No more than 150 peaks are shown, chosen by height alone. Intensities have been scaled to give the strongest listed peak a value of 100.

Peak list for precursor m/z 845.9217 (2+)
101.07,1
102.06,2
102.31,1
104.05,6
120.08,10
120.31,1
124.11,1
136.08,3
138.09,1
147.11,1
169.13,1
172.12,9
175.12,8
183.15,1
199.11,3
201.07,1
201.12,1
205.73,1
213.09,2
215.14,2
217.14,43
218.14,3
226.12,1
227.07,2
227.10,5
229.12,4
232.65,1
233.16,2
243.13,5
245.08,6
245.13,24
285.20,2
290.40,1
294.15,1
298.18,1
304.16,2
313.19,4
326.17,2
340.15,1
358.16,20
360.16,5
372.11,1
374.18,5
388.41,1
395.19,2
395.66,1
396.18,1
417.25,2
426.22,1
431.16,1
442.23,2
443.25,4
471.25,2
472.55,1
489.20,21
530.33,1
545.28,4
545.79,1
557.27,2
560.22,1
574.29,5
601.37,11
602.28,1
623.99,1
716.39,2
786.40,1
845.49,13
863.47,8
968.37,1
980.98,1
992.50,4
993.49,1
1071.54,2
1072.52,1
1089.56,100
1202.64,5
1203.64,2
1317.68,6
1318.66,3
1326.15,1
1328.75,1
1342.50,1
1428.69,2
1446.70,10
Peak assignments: 102.06 is E immonium; 104.05 is M immonium; 120.08 is F immonium; 175.12 is y1; 199.11 is int. PE-CO; 201.12 is int. DL-CO; 215.14 is int. LE-CO; 217.14 is a2; 218.14 is a2 isotope; 227.07 is int. ED-H2O; 227.10 is int. PE; 229.12 is int. DL; 243.13 is int. LE; 245.08 is int. ED; 245.13 is b2; 304.16 is y2; 326.17 is int. DLP; 340.15 is int. LED-H2O; 358.16 is int. LED; 374.18 is b3; 417.25 is y3; 489.20 is b4; 530.33 is y4; 545.28 is y9++; 574.29 is a5; 601.37 is y5; 602.28 is b5; 716.39 is y6; 863.47 is y7; 992.50 is y8; 1071.54 is y9-H2O; 1072.52 is y9-NH3; 1089.56 is y9; 1202.64 is y10; 1317.68 is y11; 1428.69 is y12-H2O; 1446.70 is y12
Sequence: MLEDLPEFDALLER (very strong)
Mods: none | Formula: C75H119N17O25S | Cleavages seen: 12 of 13 | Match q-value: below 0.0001 | Protein's organism: Bacillus subtilis | Neutral mass: 1689.829 Da | Residues the ladder does not order: M1-L2

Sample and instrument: This one is from Bacillus subtilis subsp. subtilis str. 168. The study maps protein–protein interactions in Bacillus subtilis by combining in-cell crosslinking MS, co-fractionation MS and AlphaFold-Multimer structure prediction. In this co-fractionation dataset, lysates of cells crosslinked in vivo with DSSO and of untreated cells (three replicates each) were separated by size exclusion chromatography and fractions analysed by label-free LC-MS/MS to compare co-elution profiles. Recorded for this sample: strain: 168. The sample was digested using trypsin. Spectrometer: Q Exactive.